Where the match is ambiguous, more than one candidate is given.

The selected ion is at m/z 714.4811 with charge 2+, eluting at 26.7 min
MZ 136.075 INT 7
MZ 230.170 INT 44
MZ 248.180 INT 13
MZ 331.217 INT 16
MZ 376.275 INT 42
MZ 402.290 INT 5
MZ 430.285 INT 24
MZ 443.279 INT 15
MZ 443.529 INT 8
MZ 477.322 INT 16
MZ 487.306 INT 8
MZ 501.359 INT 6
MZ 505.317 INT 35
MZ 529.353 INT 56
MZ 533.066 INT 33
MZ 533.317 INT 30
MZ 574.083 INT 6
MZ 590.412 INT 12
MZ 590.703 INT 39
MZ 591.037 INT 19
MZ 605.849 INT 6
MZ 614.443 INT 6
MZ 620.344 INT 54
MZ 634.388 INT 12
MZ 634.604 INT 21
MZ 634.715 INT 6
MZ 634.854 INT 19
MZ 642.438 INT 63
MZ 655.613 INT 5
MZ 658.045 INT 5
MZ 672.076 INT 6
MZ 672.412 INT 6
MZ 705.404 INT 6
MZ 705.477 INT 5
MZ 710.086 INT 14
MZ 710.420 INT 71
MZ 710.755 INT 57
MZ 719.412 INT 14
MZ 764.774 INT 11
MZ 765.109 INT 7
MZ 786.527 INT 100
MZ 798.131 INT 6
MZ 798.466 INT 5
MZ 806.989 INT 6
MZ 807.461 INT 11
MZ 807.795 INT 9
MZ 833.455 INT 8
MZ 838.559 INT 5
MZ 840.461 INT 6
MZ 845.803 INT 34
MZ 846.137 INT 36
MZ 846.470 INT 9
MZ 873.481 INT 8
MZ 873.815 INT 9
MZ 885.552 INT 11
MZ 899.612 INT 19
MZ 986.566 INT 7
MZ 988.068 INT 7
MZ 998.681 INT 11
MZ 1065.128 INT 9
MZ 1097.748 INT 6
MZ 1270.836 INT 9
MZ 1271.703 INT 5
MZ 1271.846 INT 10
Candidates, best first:
1. (+229.16)-TVVIPVITK(+229.16) - almost certain, 99%
PTMs: a TMT 6/10/11-plex tag on the N-terminus and a TMT 6/10/11-plex tag on K9; Formula: C62[13C]8H124N12[15N]2O16; Explained intensity: 37%; Bond coverage: 7 of 8; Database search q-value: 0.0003; Protein's organism: Chaetomium thermophilum; Stretches of unproven order: P5-V6
Annotated peaks:
- intact tag, 230.170
- b(1), 331.217
- y(1), 376.275
- a(2), 402.290
- b(2), 430.285
- y(2), 477.322
- a(3), 501.359
- b(3), 529.353
- y(3), 590.412
- a(4), 614.443
- b(4), 642.438
- precursor-18^2, 705.477
- y(5), 786.527
- b(6), 838.559
- y(6), 899.612
- y(7), 998.681
- y(8), 1097.748

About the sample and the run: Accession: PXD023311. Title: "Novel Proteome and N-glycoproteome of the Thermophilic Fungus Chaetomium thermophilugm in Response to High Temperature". Sample species: Thermochaetoides thermophila. The peptides result from digestion with trypsin. The peptide ions were fragmented by HCD; the mass spectrometer was Q Exactive Plus.